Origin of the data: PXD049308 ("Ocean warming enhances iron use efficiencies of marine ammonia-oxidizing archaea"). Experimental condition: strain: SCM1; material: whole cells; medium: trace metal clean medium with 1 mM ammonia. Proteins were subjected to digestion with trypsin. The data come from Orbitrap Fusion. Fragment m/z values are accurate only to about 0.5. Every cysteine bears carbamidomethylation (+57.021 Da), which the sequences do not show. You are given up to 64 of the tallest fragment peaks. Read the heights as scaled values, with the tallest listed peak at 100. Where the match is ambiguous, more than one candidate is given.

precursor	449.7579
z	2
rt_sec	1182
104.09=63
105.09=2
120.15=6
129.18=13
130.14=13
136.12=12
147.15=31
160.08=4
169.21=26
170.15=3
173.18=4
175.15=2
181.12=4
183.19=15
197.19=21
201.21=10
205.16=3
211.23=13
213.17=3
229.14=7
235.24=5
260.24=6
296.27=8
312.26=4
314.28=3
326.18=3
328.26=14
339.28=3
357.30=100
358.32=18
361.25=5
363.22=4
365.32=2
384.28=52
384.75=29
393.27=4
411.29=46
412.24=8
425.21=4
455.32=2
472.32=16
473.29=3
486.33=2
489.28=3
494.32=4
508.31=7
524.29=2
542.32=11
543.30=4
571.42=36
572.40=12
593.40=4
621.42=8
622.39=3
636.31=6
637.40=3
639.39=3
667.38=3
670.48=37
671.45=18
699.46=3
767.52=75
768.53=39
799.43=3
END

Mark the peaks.
129.18 -> y1-H2O | 130.14 -> y1-NH3 | 147.15 -> y1 | 201.21 -> a2 | 211.23 -> b2-H2O | 229.14 -> b2 | 260.24 -> y2 | 328.26 -> b3 | 339.28 -> y3-H2O | 357.30 -> y3 | 358.32 -> y3 M+1 | 384.28 -> y7(2+) | 455.32 -> y4-NH3 | 472.32 -> y4 | 473.29 -> y4 M+1 | 524.29 -> b5-H2O | 542.32 -> b5 | 543.30 -> b5 M+1 | 571.42 -> y5 | 572.40 -> y5 M+1 | 621.42 -> b6-H2O | 622.39 -> b6-H2O M+1 | 639.39 -> b6 | 670.48 -> y6 | 671.45 -> y6 M+1 | 767.52 -> y7 | 768.53 -> y7 M+1

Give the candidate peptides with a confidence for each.
MPVVDPIK - confident

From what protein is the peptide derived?
Transcription initiation factor IIB (tfb, A9A391), residues 210 to 217.

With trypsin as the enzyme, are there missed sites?
No missed sites.

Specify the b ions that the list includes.
b2, b3, b5 and b6.

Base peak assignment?
The peak at m/z 357.30 comes from y3, that is, the last 3 residues (PIK), charge 1+.